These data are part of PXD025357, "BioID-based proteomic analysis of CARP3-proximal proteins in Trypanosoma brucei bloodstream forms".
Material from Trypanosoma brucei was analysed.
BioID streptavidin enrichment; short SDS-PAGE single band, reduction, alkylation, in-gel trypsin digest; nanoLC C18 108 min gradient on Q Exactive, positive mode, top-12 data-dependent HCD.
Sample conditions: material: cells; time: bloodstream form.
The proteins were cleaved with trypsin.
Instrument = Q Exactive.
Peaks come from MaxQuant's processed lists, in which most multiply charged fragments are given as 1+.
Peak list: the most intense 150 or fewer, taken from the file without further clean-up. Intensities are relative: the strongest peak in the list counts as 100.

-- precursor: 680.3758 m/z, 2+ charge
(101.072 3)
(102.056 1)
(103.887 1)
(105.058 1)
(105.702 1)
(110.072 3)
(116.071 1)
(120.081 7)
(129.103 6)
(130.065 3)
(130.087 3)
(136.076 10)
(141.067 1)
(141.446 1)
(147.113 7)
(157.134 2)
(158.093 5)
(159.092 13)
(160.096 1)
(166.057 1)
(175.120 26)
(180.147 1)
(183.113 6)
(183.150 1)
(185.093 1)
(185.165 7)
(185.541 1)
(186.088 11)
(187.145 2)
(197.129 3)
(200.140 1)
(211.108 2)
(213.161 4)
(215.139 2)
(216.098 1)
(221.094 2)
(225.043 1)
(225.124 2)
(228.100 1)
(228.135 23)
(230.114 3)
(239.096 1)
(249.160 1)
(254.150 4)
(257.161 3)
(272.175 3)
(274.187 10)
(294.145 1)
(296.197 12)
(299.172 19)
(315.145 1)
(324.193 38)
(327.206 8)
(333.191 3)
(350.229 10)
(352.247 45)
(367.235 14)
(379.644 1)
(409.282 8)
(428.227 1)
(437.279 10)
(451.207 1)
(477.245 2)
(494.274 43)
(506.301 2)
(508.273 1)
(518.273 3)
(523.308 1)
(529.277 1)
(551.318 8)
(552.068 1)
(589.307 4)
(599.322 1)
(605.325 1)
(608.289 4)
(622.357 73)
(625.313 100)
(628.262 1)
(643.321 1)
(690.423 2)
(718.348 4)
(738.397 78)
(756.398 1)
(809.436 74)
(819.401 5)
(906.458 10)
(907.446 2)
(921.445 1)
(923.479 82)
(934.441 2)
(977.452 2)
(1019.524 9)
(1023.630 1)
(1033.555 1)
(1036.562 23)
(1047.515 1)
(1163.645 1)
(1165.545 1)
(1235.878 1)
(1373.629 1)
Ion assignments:
101.072	immonium Q
136.076	immonium Y
158.093	y1-NH3
175.120	y1
185.165	LV-CO internal
186.088	NA internal
197.129	a2
200.140	LN-CO internal
213.161	LV internal
221.094	GY internal
225.124	b2
228.135	LN internal
257.161	y2-NH3
274.187	y2
296.197	a3
299.172	LNA internal
324.193	b3
327.206	VLN internal
409.282	a4
437.279	b4
477.245	y4-NH3
494.274	y4
551.318	b5
605.325	b6-NH3
608.289	y5-NH3
622.357	b6
625.313	y5
738.397	y6
809.436	y7
906.458	y8-NH3
923.479	y8
1036.562	y9
Candidate: [Gln->pyro-Glu]-QLVLNAIMGYVR
Conf.: confident, 99%
Precursor mass error: -0.7 ppm; Intensity explained: 77%; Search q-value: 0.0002; Protein match: Calcium channel protein, putative (Tb10.70.4750, Q38BV7); Residues: 1638-1649; Organism: Trypanosoma brucei